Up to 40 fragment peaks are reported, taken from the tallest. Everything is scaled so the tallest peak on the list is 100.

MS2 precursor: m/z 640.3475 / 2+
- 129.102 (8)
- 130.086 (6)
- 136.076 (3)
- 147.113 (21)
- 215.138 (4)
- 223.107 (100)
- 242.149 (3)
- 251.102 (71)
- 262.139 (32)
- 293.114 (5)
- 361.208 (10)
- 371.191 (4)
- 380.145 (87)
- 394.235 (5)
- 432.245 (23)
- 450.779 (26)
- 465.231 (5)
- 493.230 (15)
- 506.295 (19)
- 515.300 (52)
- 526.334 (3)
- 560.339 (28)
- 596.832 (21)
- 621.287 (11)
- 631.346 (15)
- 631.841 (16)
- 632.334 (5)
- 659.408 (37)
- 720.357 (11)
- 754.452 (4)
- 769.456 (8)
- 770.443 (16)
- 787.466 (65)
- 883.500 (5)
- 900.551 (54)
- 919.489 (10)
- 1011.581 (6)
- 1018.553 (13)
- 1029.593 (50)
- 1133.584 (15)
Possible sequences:
1. SYEIQVKAVDK, probability 99%
Molecular formula: C57H94N14O19
Calculated mass: 1278.6820 Da
Error: -1.2 ppm
Matched intensity: 96%
Order taken from the database: none
Annotated peaks:
129.102 → y1-18
130.086 → y1-17
136.076 → immonium Y
147.113 → y1
223.107 → a2
242.149 → internal-IQ
251.102 → b2
262.139 → y2
293.114 → internal-YE
361.208 → y3
371.191 → internal-EIQ
380.145 → b3
394.235 → y7^2+
432.245 → y4
450.779 → y8^2+
465.231 → a4
493.230 → b4
506.295 → y9-18^2+
515.300 → y9^2+
560.339 → y5
596.832 → y10^2+
621.287 → b5
631.346 → precursor-18^2+
659.408 → y6
720.357 → b6
769.456 → y7-18
770.443 → y7-17
787.466 → y7
900.551 → y8
919.489 → b8
1011.581 → y9-18
1018.553 → b9
1029.593 → y9
1133.584 → b10

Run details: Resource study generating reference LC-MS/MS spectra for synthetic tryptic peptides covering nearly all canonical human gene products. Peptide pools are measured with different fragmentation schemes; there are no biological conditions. Recorded for this sample: run type: standard. Frag. method: HCD. Source: synthetic peptides.